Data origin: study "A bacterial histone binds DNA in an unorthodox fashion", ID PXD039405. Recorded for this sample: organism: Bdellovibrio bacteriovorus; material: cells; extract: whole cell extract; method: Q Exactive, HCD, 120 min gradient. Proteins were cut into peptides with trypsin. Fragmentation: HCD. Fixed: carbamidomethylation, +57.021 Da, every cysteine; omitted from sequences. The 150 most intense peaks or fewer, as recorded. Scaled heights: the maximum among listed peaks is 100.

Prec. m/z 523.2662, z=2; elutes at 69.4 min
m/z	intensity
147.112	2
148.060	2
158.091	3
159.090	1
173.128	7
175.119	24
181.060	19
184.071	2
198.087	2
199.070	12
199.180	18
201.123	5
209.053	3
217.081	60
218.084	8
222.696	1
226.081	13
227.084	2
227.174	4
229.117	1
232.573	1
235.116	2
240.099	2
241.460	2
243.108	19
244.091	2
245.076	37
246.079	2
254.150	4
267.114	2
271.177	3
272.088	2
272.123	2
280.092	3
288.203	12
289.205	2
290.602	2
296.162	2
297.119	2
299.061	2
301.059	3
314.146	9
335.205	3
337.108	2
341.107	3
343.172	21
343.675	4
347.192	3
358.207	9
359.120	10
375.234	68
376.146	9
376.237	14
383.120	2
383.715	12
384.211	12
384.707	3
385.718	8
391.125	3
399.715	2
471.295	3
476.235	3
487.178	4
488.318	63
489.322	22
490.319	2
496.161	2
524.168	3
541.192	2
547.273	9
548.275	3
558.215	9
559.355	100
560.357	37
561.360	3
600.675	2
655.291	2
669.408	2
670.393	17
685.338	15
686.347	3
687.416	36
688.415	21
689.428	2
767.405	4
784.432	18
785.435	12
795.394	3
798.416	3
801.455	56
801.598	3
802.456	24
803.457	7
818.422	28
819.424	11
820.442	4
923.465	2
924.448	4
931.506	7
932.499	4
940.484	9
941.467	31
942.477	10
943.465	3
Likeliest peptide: DENQALSLR
Confidence: 0.99
Molecular formula: C42H72N14O17
Error: -2.0 ppm
Matched intensity: 68%
Neutral mass: 1044.518 Da
Labelled peaks:
- 559.355: y5
- 375.234: y3
- 488.318: y4
- 217.081: a2
- 801.455: y7
- 560.357: y5 isotope
- 245.076: b2
- 687.416: y6
- 802.456: y7 isotope
- 175.119: y1
- 489.322: y4 isotope
- 688.415: y6 isotope
- 243.108: int. NQ
- 784.432: y7-NH3
- 670.393: y6-NH3
- 376.237: y3 isotope
- 226.081: int. EN-H2O
- 288.203: y2
- 785.435: y7-NH3 isotope
- 359.120: b3
- 558.215: b5
- 358.207: y3-NH3
- 314.146: int. NQA
- 218.084: a2 isotope
- 173.128: int. LS-CO
- 803.457: y7 2nd isotope
- 201.123: int. LS
- 487.178: b4
- 335.205: y6-H2O^2+
- 271.177: y2-NH3
- 561.360: y5 2nd isotope
- 471.295: y4-NH3
- 158.091: y1-NH3
- 341.107: b3-H2O
- 669.408: y6-H2O
- 246.079: b2 isotope
- 244.091: int. EN
- 541.192: b5-NH3
- 289.205: y2 isotope
- 227.084: int. EN-H2O isotope
Apparently also in the isolation window: ILGTIAEAEK, 2+, precursor 522.80. Ions: y1 147.112, b2 227.174, y3 347.192, y4 476.235, y5 547.273, y8 818.422, y9 931.506